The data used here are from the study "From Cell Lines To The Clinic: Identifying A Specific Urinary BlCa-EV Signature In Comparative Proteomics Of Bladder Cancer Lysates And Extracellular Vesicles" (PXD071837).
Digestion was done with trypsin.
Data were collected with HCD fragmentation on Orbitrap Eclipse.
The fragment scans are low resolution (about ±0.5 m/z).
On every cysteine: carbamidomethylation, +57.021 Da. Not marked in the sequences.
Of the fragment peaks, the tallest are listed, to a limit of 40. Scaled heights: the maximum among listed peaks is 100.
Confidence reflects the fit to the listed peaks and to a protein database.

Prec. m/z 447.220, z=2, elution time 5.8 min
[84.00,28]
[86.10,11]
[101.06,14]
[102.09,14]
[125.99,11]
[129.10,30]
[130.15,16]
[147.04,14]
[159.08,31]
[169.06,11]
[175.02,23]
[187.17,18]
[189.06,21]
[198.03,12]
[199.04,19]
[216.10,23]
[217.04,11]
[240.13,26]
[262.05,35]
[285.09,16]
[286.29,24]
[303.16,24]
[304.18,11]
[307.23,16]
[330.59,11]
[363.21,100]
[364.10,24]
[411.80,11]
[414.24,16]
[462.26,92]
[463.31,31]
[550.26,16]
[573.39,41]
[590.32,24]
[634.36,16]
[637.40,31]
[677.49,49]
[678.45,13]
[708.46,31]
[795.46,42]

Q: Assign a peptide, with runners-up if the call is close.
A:
  ESSQVTSR	confident

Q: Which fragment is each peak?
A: y1 (175.02), a2 (189.06), b2-H2O (199.04), y2 (262.05), y3 (363.21), y3 iso1 (364.10), b4-H2O (414.24), y4 (462.26), y4 iso1 (463.31), y5 (590.32), y6 (677.49), y6 iso1 (678.45)

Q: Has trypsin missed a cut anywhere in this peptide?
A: No missed sites.

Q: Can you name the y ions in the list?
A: y1, y2, y3, y4, y5 and y6.

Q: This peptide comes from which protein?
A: Vacuolar protein sorting-associated protein 45 (VPS45, Q9NRW7), residues 558 to 565.